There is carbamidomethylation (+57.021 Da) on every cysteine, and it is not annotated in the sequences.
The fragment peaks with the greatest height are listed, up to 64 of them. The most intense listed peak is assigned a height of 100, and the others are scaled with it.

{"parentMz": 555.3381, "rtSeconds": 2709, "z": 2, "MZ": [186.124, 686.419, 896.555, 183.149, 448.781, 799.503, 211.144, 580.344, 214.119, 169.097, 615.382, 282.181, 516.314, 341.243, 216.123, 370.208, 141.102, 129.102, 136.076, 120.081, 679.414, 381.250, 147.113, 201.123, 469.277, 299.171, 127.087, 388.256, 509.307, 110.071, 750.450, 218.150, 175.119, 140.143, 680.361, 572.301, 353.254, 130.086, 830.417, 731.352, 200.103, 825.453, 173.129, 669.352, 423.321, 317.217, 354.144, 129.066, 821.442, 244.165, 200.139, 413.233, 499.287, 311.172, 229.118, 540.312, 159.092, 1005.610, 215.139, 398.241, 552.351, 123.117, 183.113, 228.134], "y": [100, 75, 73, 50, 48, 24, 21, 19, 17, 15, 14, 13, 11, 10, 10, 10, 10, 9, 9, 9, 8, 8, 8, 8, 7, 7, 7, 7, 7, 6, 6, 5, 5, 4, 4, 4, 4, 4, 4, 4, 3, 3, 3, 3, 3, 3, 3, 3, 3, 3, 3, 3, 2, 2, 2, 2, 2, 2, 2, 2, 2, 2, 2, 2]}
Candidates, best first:
1) NVPIAVQAVAK	near certain
Chemical formula: C50H88N14O14 | Precursor error: +1.1 ppm | Bond coverage: 9 of 10 | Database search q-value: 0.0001 | Protein match: Prostaglandin G/H synthase 2 (Ptgs2, Q05769) | Order not shown by the fragments: N1-V2
Peak identities: 147.11 is y1, 218.15 is y2, 317.22 is y3, 388.26 is y4, 516.31 is y5, 615.38 is y6, 686.42 is y7, 799.50 is y8, 896.56 is y9, 448.78 is y9^2, 214.12 is b2, 311.17 is b3, 129.10 is y1-H2O, 130.09 is y1-NH3, 200.14 is y2-H2O, 201.12 is y2-NH3, 499.29 is y5-NH3, 186.12 is a2, 183.15 is internal PI-CO, 200.10 is internal QA, 211.14 is internal PI, 228.13 is internal VQ, 282.18 is internal PIA, 299.17 is internal AVQ, 370.21 is internal AVQA, 381.25 is internal VPIA, 398.24 is internal VQAV, 509.31 is internal PIAVQ, 580.34 is internal PIAVQA

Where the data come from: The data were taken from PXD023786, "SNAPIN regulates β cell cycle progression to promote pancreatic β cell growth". The sample was sourced from Mus musculus. The sample: strain: Min6; material: pancreatic beta cell line cells; treatment: anti-Flag pull-down; extract: Flag immunoprecipitation eluate. Proteins were cut into peptides with trypsin. Recorded with HCD fragmentation (instrument: Orbitrap Fusion Lumos).